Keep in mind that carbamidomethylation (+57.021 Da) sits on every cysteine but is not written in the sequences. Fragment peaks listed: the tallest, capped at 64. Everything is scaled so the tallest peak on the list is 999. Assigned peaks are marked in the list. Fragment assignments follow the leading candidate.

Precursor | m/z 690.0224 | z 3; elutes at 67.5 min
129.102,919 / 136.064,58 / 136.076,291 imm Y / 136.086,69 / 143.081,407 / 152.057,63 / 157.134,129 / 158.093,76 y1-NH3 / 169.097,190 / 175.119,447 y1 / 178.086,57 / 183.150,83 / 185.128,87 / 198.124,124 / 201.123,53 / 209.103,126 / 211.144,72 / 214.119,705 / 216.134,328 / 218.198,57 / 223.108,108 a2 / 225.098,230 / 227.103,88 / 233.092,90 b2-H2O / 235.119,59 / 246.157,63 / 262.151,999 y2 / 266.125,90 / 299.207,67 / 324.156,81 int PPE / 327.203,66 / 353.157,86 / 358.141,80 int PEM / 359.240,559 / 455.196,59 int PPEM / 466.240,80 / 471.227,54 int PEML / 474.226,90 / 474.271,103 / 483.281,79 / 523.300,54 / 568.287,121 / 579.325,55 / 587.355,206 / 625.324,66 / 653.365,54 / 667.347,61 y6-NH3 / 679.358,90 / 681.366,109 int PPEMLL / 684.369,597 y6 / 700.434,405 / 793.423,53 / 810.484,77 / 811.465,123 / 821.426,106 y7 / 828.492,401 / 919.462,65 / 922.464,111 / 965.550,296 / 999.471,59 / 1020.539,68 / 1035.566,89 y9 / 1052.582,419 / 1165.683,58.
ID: YSSKPPEMLLTHPLPDSR [0.90]
Calculated mass: 2067.0459 Da
Mass error: -0.3 ppm
Intensity explained: 29%
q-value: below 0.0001
Protein: Beta-barrel assembly-enhancing protease (bepA, B4EY82)
Residues: 237-254
Protein's organism: Proteus mirabilis
Neutral mass: 2067.045 Da
Stretches of unproven order: Y1-L9, L10-T11, P13-D16
Another precursor seems to contribute: AAALSHQLIDLAR, 2+, precursor 689.89. Ions: b2 143.08, b3 214.12, y2 246.16, b4 327.20, y3 359.24, y4 474.27, y5 587.36, y6 700.43, y7 828.49, y8 965.55, y9 1052.58

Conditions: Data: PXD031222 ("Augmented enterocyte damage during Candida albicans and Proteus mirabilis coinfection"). The study covers Candida albicans and Proteus mirabilis HI4320. Sample conditions: strain: HI4320; medium: KBM cell culture medium; treatment: none (unconditioned medium); time: 5 h. Proteolysis was carried out with trypsin. The peptides were measured on Q Exactive HF.